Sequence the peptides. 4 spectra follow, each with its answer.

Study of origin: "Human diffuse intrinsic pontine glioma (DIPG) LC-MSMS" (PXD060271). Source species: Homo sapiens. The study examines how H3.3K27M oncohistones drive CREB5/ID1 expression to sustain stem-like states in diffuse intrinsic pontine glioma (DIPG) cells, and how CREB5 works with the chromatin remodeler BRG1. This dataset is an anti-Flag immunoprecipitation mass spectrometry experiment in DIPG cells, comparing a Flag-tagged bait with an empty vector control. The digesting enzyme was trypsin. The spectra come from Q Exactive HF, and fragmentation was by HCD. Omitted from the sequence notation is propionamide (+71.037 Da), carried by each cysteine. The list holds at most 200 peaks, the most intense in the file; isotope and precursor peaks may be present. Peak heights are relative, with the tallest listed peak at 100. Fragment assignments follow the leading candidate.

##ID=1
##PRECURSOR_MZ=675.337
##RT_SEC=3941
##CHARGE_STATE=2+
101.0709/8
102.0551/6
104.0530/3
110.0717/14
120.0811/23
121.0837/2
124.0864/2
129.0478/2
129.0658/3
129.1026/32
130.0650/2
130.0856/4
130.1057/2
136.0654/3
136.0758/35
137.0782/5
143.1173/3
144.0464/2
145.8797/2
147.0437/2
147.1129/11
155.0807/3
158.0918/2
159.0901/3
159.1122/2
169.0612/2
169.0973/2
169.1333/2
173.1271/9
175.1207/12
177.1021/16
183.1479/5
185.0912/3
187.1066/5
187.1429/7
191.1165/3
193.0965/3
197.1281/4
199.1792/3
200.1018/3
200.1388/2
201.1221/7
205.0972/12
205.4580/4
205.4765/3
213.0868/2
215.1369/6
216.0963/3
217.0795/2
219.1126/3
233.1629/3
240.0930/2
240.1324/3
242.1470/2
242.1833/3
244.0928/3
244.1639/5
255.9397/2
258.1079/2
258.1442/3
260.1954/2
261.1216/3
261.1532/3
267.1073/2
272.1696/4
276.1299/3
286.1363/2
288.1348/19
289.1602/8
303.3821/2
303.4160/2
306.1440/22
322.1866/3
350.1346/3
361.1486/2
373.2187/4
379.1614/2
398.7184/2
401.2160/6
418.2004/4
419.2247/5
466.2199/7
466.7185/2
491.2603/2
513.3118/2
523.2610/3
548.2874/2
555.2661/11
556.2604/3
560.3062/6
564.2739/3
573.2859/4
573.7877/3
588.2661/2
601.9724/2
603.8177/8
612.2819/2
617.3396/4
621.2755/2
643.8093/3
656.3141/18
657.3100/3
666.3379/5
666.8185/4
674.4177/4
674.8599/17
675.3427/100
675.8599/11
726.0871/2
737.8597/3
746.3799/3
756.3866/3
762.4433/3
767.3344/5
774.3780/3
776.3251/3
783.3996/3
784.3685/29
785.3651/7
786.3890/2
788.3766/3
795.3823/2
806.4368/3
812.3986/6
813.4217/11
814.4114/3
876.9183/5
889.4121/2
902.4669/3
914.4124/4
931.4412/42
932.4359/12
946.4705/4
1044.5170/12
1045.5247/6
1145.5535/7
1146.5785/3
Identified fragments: 175.1207 (y1 +R) | 289.1602 (y2 +N) | 418.2004 (y3 +E) | 555.2661 (y4 +H) | 656.3141 (y5 +T) | 784.3685 (y6 +Q) | 931.4412 (y7 +F) | 466.2199 (y7^2+) | 1044.5170 (y8 +L) | 1145.5535 (y9 +T) | 573.2859 (y9^2+) | 205.0972 (b2 +GF) | 306.1440 (b3 +T) | 419.2247 (b4 +L) | 588.2661 (b10^2+) | 158.0918 (y1-NH3) | 767.3344 (y6-NH3) | 914.4124 (y7-NH3) | 564.2739 (y9-H2O^2+) | 288.1348 (b3-H2O) | 401.2160 (b4-H2O) | 548.2874 (b5-H2O) | 177.1021 (a2) | 666.3379 (p-H2O^2+) | 666.8185 (p-NH3^2+) | 187.1429 (internal TL-CO) | 197.1281 (internal TL-H2O) | 215.1369 (internal TL) | 216.0963 (internal EN-CO) | 244.0928 (internal EN) | 267.1073 (internal HE) | 101.0709 (imm. Q) | 102.0551 (imm. E) | 110.0717 (imm. H) | 120.0811 (imm. F) | 121.0837 (imm. F iso1) | 466.7185 (y7^2+ iso1) | 573.7877 (y9^2+ iso1) | 785.3651 (y6 iso1) | 1045.5247 (y8 iso1)
Best hit: GFTLFQTHENR, 99%
Calculated monoisotopic mass: 1348.6524 Da | Bonds covered: 9 of 10 | Protein: Dual specificity protein kinase CLK3 (CLK3, P49761) | Position in protein: 370-380 | Order taken from the database: G1-F2

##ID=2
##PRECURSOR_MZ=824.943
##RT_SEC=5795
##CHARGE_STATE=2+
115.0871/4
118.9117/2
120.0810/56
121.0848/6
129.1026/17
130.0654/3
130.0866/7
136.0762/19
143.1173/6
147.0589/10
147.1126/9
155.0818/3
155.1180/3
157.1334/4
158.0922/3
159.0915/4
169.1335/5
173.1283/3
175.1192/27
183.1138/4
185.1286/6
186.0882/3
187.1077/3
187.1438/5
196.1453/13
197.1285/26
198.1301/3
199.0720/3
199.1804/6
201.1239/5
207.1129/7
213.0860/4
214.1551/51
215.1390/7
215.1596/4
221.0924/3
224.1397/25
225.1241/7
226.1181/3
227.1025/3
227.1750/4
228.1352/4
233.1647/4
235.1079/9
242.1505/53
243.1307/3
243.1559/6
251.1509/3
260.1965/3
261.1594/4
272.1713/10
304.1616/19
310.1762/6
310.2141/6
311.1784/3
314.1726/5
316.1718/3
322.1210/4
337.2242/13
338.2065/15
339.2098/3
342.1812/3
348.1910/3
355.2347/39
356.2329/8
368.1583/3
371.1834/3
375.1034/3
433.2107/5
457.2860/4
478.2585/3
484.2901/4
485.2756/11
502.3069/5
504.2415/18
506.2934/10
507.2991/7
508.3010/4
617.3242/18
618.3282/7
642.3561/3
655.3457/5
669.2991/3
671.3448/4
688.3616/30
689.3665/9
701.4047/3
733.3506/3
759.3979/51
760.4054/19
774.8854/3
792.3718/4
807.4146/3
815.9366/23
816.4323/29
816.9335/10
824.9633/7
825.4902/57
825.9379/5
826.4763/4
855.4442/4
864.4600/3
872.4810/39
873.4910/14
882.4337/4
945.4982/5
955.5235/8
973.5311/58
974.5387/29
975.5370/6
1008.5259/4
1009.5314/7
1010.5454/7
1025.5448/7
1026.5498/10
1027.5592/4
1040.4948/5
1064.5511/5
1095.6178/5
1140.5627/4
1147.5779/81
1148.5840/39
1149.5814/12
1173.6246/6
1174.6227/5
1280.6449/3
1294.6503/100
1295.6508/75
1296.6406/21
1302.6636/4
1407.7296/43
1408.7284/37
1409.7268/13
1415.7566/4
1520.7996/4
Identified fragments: 175.1192 (y1 +R) | 304.1616 (y2 +E) | 504.2415 (y4 +AE) | 617.3242 (y5 +L) | 688.3616 (y6 +A) | 759.3979 (y7 +A) | 872.4810 (y8 +L) | 973.5311 (y9 +T) | 1147.5779 (y10 +C) | 1294.6503 (y11 +F) | 1407.7296 (y12 +I) | 1520.7996 (y13 +L) | 242.1505 (b2 +QL) | 355.2347 (b3 +I) | 502.3069 (b4 +F) | 158.0922 (y1-NH3) | 671.3448 (y6-NH3) | 955.5235 (y9-H2O) | 478.2585 (y9-H2O^2+) | 224.1397 (b2-H2O) | 225.1241 (b2-NH3) | 337.2242 (b3-H2O) | 338.2065 (b3-NH3) | 484.2901 (b4-H2O) | 485.2756 (b4-NH3) | 214.1551 (a2) | 815.9366 (p-H2O^2+) | 816.4323 (p-NH3^2+) | 157.1334 (internal LA-CO) | 185.1286 (internal LA) | 187.1438 (internal TL-CO) | 197.1285 (internal TL-H2O) | 199.1804 (internal LI-CO) | 215.1390 (internal TL) | 227.1750 (internal LI) | 233.1647 (internal IF-CO) | 261.1594 (internal IF) | 314.1726 (internal LAE) | 322.1210 (internal FC) | 120.0810 (imm. F) | 121.0848 (imm. F iso1) | 198.1301 (internal TL-H2O iso1) | 215.1596 (a2 iso1) | 243.1559 (b2 iso1) | 339.2098 (b3-NH3 iso1) | 618.3282 (y5 iso1) | 689.3665 (y6 iso1) | 760.4054 (y7 iso1) | 816.9335 (p-NH3^2+ iso1) | 873.4910 (y8 iso1) | 974.5387 (y9 iso1) | 975.5370 (y9 iso2) | 1148.5840 (y10 iso1) | 1149.5814 (y10 iso2) | 1295.6508 (y11 iso1) | 1408.7284 (y12 iso1) | 1409.7268 (y12 iso2)
Best hit: QLIFCTLAALAEER, 99%
Calculated monoisotopic mass: 1647.8654 Da | Bonds covered: 12 of 13 | Protein: tRNA (guanine(27)-N(2))-dimethyltransferase (TRMT1L, Q7Z2T5) | Position in protein: 261-274 | Order taken from the database: A11-E12

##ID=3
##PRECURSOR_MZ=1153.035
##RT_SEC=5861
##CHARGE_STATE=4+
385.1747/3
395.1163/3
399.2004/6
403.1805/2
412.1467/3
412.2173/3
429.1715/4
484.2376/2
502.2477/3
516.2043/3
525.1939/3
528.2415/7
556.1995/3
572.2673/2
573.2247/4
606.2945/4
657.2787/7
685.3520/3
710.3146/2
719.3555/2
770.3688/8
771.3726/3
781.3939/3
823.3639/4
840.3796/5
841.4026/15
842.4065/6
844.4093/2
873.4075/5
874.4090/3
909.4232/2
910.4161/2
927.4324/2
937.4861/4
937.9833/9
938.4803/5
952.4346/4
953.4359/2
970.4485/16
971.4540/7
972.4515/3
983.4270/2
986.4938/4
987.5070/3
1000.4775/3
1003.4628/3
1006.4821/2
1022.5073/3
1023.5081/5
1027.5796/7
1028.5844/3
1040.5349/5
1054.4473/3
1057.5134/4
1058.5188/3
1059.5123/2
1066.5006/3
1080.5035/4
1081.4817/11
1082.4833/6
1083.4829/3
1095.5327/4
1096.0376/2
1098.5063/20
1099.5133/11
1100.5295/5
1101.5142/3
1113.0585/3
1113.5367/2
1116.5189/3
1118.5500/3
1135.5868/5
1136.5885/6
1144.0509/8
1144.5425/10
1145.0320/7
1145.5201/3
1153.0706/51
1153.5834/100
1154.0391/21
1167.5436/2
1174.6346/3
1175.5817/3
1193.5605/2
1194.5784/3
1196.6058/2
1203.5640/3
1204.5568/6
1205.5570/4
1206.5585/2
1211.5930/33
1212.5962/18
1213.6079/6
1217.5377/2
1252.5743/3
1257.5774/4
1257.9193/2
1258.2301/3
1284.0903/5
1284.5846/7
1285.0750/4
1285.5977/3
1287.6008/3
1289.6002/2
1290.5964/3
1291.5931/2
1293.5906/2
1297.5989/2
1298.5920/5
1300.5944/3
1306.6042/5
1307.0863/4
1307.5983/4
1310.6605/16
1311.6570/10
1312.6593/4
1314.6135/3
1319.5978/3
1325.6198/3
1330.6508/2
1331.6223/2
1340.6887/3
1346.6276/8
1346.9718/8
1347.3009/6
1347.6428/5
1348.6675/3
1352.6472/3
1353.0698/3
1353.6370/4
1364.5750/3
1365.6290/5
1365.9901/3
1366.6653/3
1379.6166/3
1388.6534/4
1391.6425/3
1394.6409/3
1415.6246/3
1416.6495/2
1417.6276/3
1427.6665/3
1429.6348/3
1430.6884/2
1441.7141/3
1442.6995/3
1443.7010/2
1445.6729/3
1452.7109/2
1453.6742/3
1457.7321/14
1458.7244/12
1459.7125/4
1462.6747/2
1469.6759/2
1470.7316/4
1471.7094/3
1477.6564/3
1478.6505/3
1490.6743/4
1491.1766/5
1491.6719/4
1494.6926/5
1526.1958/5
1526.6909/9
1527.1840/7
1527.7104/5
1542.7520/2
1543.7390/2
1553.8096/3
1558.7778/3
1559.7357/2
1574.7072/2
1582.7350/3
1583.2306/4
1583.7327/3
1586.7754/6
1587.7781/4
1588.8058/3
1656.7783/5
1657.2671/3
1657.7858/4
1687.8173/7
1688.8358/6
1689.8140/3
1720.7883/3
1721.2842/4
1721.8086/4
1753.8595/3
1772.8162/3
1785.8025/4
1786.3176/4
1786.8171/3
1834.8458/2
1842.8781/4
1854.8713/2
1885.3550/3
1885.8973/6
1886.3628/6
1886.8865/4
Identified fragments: 399.2004 (y3 +HDK) | 528.2415 (y4 +E) | 657.2787 (y5 +E) | 770.3688 (y6 +L) | 841.4026 (y7 +A) | 970.4485 (y8 +E) | 1098.5063 (y9 +Q) | 1211.5930 (y10 +I) | 606.2945 (y10^2+) | 1310.6605 (y11 +V) | 1457.7321 (y12 +F) | 1586.7754 (y13 +E) | 1687.8173 (y14 +T) | 844.4093 (y14^2+) | 1834.8458 (y15 +M[Oxidation]) | 1284.0903 (y21^2+) | 1490.6743 (y24^2+ +FEH) | 1526.1958 (y25^2+ +A) | 1582.7350 (y26^2+ +I) | 1720.7883 (y28^2+ +EF) | 1885.3550 (y31^2+ +SLE) | 429.1715 (b4) | 516.2043 (b5 +S) | 573.2247 (b6 +G) | 840.3796 (b9 +PGL) | 927.4324 (b10 +S) | 1298.5920 (b13 +LEE) | 1445.6729 (b14 +F) | 1306.6042 (b24^2+) | 952.4346 (y8-H2O) | 1080.5035 (y9-H2O) | 1081.4817 (y9-NH3) | 1193.5605 (y10-H2O) | 1194.5784 (y10-NH3) | 412.1467 (b4-NH3) | 556.1995 (b6-NH3) | 823.3639 (b9-NH3) | 909.4232 (b10-H2O) | 1022.5073 (b11-H2O) | 1427.6665 (b14-H2O) | 1297.5989 (b24-H2O^2+) | 1379.6166 (b25-NH3^2+) | 771.3726 (y6 iso1) | 842.4065 (y7 iso1) | 953.4359 (y8-H2O iso1) | 971.4540 (y8 iso1) | 972.4515 (y8 iso2) | 1082.4833 (y9-NH3 iso1) | 1083.4829 (y9-NH3 iso2) | 1099.5133 (y9 iso1) | 1212.5962 (y10 iso1) | 1213.6079 (y10 iso2) | 1284.5846 (y21^2+ iso1) | 1311.6570 (y11 iso1) | 1312.6593 (y11 iso2) | 1458.7244 (y12 iso1) | 1491.1766 (y24^2+ iso1) | 1491.6719 (y24^2+ iso2) | 1526.6909 (y25^2+ iso1) | 1527.1840 (y25^2+ iso2) | 1583.2306 (y26^2+ iso1) | 1583.7327 (y26^2+ iso2) | 1587.7781 (y13 iso1) | 1721.2842 (y28^2+ iso1)
Best hit: ANQDSGPGLSLEEFIAFEHPEEVDYM[Oxidation]TEFVIQEALEEHDK, 99%
Calculated monoisotopic mass: 4608.0803 Da | Bonds covered: 25 of 39 | Protein: Reticulocalbin-2 (RCN2, Q14257) | Position in protein: 161-200 | Order taken from the database: A1-D4, P7-L9, L11-E12, F17-H19, P20-D24, H38-K40

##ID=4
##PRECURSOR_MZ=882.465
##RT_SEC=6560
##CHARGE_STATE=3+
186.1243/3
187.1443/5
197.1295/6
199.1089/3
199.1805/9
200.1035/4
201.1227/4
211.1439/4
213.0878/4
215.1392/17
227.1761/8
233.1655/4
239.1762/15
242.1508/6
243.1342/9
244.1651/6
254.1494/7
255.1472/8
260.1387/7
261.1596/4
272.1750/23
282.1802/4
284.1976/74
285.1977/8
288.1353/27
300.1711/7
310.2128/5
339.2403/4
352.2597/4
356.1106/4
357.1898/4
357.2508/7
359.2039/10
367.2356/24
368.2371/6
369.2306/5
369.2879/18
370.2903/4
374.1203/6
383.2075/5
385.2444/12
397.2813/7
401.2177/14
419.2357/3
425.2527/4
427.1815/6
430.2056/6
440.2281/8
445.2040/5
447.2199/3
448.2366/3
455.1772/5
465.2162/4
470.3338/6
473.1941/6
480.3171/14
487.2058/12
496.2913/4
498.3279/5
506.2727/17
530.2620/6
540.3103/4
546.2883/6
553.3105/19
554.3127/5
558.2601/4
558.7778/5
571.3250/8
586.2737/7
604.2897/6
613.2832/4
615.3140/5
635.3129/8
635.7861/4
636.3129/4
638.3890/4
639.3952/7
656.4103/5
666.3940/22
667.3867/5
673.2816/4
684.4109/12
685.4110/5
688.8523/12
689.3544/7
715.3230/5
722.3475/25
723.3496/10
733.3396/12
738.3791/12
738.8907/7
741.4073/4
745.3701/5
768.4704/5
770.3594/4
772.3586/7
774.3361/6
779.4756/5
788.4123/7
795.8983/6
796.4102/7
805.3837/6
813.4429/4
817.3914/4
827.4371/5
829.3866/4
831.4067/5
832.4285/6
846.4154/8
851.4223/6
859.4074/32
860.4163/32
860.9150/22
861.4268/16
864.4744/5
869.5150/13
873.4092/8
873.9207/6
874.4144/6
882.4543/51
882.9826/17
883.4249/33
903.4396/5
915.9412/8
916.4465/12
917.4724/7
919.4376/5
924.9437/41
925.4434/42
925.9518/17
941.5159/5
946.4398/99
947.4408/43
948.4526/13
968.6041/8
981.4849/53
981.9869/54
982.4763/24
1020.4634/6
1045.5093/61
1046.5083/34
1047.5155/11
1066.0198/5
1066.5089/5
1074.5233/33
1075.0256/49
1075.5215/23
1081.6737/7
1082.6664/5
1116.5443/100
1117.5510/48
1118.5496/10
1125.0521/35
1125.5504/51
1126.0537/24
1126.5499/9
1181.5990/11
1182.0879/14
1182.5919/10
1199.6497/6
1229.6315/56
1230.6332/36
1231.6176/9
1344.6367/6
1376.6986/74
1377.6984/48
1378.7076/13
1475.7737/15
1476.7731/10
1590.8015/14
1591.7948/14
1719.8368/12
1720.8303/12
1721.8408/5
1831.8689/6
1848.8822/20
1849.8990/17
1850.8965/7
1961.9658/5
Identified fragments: 272.1750 (y2 +PR) | 359.2039 (y3 +S) | 506.2727 (y4 +F) | 635.3129 (y5 +E) | 722.3475 (y6 +S) | 859.4074 (y7 +H) | 430.2056 (y7^2+) | 946.4398 (y8 +S) | 1045.5093 (y9 +V) | 1116.5443 (y10 +A) | 558.7778 (y10^2+) | 1229.6315 (y11 +L) | 615.3140 (y11^2+) | 1376.6986 (y12 +F) | 688.8523 (y12^2+) | 1475.7737 (y13 +V) | 1590.8015 (y14 +D) | 795.8983 (y14^2+) | 1719.8368 (y15 +E) | 1848.8822 (y16 +E) | 924.9437 (y16^2+) | 1961.9658 (y17 +I) | 981.4849 (y17^2+) | 1074.5233 (y18^2+ +W) | 1125.0521 (y19^2+ +T) | 1181.5990 (y20^2+ +L) | 284.1976 (b3 +LGL) | 397.2813 (b4 +L) | 498.3279 (b5 +T) | 684.4109 (b6 +W) | 255.1472 (y2-NH3) | 851.4223 (y15-H2O^2+) | 1831.8689 (y16-NH3) | 915.9412 (y16-H2O^2+) | 1066.0198 (y18-NH3^2+) | 480.3171 (b5-H2O) | 666.3940 (b6-H2O) | 779.4756 (b7-H2O) | 369.2879 (a4) | 470.3338 (a5) | 656.4103 (a6) | 882.4543 (p^3+) | 187.1443 (internal LT-CO) | 197.1295 (internal LT-H2O) | 199.1805 (internal LL-CO) | 215.1392 (internal LT) | 227.1761 (internal LL) | 233.1655 (internal FL-CO) | 243.1342 (internal IE) | 260.1387 (internal TW-CO) | 261.1596 (internal FL) | 288.1353 (internal TW) | 300.1711 (internal WI) | 356.1106 (internal EED-H2O) | 374.1203 (internal EED) | 383.2075 (internal LTW-H2O) | 385.2444 (internal GLLT) | 401.2177 (internal LTW) | 487.2058 (internal IEED) | 530.2620 (internal TWIE) | 558.2601 (internal WIEE) | 370.2903 (a4 iso1) | 636.3129 (y5 iso1) | 685.4110 (b6 iso1) | 689.3544 (y12^2+ iso1) | 723.3496 (y6 iso1) | 860.4163 (y7 iso1) | 861.4268 (y7 iso2) | 916.4465 (y16-H2O^2+ iso1) | 925.4434 (y16^2+ iso1) | 925.9518 (y16^2+ iso2) | 947.4408 (y8 iso1) | 948.4526 (y8 iso2) | 981.9869 (y17^2+ iso1) | 1046.5083 (y9 iso1) | 1047.5155 (y9 iso2) | 1075.0256 (y18^2+ iso1) | 1075.5215 (y18^2+ iso2) | 1117.5510 (y10 iso1) | 1118.5496 (y10 iso2) | 1125.5504 (y19^2+ iso1) | 1126.0537 (y19^2+ iso2) | 1126.5499 (y19^2+ iso3) | 1230.6332 (y11 iso1) | 1377.6984 (y12 iso1) | 1378.7076 (y12 iso2) | 1476.7731 (y13 iso1) | 1591.7948 (y14 iso1) | 1720.8303 (y15 iso1) | 1721.8408 (y15 iso2) | 1849.8990 (y16 iso1) | 1850.8965 (y16 iso2)
Best hit: LGLLTWIEEDVFLAVSHSEFSPR, 99%
Calculated monoisotopic mass: 2644.3537 Da | Bonds covered: 19 of 22 | Protein: Elongator complex protein 1 (ELP1, O95163) | Position in protein: 503-525 | Order taken from the database: L1-L3, P22-R23